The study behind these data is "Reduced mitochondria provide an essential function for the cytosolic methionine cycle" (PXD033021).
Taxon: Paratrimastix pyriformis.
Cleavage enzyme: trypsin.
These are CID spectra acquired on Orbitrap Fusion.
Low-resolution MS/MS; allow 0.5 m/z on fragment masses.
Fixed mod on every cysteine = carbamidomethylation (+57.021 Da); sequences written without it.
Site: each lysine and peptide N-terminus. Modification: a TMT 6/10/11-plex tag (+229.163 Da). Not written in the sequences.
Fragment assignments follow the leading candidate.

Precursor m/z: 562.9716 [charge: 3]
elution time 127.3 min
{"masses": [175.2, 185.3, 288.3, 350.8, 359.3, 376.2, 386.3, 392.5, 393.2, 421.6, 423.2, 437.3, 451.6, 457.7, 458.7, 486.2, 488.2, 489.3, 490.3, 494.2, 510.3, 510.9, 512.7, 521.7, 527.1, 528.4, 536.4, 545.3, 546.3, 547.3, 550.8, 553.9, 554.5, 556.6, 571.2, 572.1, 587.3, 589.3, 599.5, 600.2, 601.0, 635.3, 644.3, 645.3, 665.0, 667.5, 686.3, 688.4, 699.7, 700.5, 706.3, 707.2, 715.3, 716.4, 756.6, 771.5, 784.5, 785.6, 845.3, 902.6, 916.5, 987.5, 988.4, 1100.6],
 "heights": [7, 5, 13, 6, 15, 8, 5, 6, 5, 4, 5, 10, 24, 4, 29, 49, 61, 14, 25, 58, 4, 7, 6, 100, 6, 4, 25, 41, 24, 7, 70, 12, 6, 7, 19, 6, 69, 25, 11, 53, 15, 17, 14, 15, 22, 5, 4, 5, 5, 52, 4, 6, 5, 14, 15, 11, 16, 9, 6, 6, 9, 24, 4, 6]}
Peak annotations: y1 +R = 175.2, y2 +L = 288.3, y3 +A = 359.3, y4 +E = 488.2, y5 +V = 587.3, y6++ +L = 350.8, y7 +A = 771.5, y7++ = 386.3, y9++ +EA = 486.2, b4 = 716.4, b5 +E = 845.3, b6 +A = 916.5, b6++ = 458.7, b7 +A = 987.5, b7++ = 494.2, b8 +L = 1100.6, b8++ = 550.8, b9++ +V = 600.2, b10++ +E = 665.0, b11++ or y6 = 700.5, y4 isotope = 489.3, b7 isotope = 988.4
Peptide candidates:
  QWGDEAALVEALR, probability 99%
Modifications: only the fixed ones; Chemical formula: C72[13C]4H120N19[15N]O23; Calculated monoisotopic mass: 1685.8940 Da; Precursor mass error: -0.6 ppm; Intensity explained: 52%; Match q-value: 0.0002; Taxon: Paratrimastix pyriformis; Neutral mass: 1685.893 Da; Residues the ladder does not order: Q1-D4